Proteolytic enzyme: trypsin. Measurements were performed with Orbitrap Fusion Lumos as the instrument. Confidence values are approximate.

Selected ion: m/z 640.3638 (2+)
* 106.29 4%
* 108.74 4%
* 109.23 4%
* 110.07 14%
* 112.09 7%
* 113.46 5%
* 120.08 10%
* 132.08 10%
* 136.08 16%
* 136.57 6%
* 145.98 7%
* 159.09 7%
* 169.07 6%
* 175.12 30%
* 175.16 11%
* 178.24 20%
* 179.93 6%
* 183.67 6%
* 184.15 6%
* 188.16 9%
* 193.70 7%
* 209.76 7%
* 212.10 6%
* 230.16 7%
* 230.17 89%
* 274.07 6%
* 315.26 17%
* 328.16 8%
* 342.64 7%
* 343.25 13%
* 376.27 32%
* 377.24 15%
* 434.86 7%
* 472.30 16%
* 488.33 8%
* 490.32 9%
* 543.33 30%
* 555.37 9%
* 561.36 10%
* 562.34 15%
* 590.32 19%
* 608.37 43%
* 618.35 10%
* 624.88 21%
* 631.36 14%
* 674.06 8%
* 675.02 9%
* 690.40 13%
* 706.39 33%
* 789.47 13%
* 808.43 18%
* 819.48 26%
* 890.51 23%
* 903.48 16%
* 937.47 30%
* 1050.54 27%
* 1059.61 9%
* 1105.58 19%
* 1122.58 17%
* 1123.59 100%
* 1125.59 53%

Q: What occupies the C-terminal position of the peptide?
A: Arginine, written R.

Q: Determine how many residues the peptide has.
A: 9 residues in total.

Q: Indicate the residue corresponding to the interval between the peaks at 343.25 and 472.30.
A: That is a gap of 129.05, so it matches glutamate (E) (residue mass 129.04).

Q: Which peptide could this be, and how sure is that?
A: [+229.1629]-IEAYLAQSR
Probability: 0.99

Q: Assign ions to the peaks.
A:
| m/z | ion |
|---|---|
| 230.17 | intact tag |
| 706.39 | b4 |
| 543.33 | b3 |
| 175.12 | y1 |
| 937.47 | y8 |
| 819.48 | b5 |
| 890.51 | b6 |
| 808.43 | y7 |
| 315.26 | a1 |
| 472.30 | b2 |
| 136.08 | immonium Y |
| 631.36 | precursor-H2O(2+) |
| 343.25 | b1 |
| 112.09 | immonium R-NH3 |

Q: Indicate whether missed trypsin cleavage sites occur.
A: No, none.

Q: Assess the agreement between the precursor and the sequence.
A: Using the theoretical m/z of 640.3640, one obtains an error of -0.3 ppm.

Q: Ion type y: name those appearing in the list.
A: y1, y7 and y8.